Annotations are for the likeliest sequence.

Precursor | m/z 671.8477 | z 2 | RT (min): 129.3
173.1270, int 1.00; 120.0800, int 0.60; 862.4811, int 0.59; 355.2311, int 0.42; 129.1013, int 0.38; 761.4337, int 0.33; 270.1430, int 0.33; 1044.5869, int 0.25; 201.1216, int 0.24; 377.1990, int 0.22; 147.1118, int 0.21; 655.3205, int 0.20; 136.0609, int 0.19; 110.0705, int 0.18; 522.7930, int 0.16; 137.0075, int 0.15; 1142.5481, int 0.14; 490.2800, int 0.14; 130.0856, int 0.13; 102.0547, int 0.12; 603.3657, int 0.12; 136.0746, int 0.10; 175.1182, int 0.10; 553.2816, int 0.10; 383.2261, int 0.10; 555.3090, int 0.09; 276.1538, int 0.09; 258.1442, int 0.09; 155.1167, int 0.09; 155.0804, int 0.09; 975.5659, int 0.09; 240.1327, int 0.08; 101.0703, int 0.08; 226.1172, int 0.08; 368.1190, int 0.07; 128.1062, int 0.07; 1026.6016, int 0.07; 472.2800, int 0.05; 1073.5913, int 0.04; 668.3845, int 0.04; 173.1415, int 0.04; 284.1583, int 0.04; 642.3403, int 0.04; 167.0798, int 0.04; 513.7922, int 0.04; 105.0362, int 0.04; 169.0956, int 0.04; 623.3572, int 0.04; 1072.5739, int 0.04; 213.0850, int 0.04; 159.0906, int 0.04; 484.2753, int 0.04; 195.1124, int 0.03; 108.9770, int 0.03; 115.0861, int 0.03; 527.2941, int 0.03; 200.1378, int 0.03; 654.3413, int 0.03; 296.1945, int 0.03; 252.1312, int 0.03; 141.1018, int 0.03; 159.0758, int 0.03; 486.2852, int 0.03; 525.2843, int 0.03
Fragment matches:
imm E: 102.0547
y1-H2O: 129.1013
y1-NH3: 130.0856
y1: 147.1118
internal SA: 159.0758
a2: 173.1270
b2: 201.1216
y2-H2O: 258.1442
b3-H3PO4: 270.1430
y2: 276.1538
b3: 368.1190
y3: 377.1990
b4-H3PO4: 383.2261
b5-H3PO4: 484.2753
y4: 490.2800
y10-H3PO4 2+: 522.7930
y5: 603.3657
b7-H3PO4: 642.3403
y7: 761.4337
y8: 862.4811
y9: 975.5659
y10-H3PO4: 1044.5869
Leading candidate: SIS[Phospho]LTSALLTEK (confidence 50%) / SIS[Phospho]ITSALLTEK (confidence 50%)
Leucine and isoleucine cannot be told apart here.
Neutral mass: 1341.681 Da

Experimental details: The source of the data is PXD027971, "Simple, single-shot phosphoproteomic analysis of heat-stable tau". Species in the dataset: Macaca mulatta and Rattus norvegicus. Digestion: trypsin. Run on Q Exactive.